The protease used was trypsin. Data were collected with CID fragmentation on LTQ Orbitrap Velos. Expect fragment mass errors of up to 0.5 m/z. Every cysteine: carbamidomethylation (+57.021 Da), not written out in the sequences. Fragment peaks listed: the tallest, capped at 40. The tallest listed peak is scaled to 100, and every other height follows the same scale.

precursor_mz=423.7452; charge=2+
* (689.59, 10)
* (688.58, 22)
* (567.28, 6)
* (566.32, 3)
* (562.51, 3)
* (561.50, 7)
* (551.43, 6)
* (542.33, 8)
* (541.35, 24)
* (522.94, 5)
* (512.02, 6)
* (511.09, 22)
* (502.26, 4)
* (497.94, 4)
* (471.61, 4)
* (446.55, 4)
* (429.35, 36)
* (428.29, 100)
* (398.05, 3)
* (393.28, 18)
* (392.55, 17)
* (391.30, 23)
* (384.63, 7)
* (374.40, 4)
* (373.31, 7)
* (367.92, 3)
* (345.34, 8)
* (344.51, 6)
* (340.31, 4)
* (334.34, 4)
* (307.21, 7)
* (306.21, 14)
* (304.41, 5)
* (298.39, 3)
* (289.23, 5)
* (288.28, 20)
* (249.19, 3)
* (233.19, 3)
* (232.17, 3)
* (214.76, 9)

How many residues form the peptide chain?
8 residues long.

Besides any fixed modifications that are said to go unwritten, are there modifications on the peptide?
No, there is none to report.

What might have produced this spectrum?
GTFLPVGR
Probability: 0.98

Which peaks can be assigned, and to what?
214.76 is y4++, 232.17 is y2+, 288.28 is b3-H2O+, 306.21 is b3+, 391.30 is a4+, 428.29 is y4+, 429.35 is y4+ iso1, 541.35 is y5+, 542.33 is y5+ iso1, 688.58 is y6+, 689.59 is y6+ iso1

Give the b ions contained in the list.
b3.

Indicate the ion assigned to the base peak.
For m/z 428.29, the assignment is y4+: the last 4 residues (PVGR), charge 1+.

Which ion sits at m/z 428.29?
The m/z 428.29 peak is y4+, meaning the last 4 residues (PVGR), charge 1+.